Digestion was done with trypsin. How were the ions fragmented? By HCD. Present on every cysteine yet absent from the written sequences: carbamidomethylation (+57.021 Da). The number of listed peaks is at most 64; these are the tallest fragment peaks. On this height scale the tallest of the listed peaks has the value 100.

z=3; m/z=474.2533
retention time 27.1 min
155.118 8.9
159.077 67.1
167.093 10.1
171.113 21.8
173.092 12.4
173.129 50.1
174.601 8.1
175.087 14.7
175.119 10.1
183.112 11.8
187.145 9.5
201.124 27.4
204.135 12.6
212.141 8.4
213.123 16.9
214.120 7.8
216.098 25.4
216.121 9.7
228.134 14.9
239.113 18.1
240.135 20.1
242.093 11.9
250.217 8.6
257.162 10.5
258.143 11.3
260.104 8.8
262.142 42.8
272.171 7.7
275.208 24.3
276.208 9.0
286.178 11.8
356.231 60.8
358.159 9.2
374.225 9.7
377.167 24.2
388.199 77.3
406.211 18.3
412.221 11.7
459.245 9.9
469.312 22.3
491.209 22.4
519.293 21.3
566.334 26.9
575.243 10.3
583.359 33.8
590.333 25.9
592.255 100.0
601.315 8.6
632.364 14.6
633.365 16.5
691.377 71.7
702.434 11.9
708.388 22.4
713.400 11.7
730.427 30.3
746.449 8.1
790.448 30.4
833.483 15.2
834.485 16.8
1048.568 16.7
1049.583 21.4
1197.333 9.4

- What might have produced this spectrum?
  {"KGVAINFVTNDDK": "firm"}

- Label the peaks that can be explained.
  262.142 → y2
377.167 → y3
491.209 → y4
592.255 → y5
356.231 → b4
469.312 → b5
583.359 → b6
730.427 → b7
566.334 → b6-NH3
713.400 → b7-NH3
702.434 → a7
228.134 → int GVA

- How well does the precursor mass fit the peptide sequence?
  Taking 474.2525 as the calculated m/z, the error equals +1.6 ppm.

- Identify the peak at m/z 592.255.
  The annotation at m/z 592.255 is y5, which stands for the last 5 residues (TNDDK), charge 1+.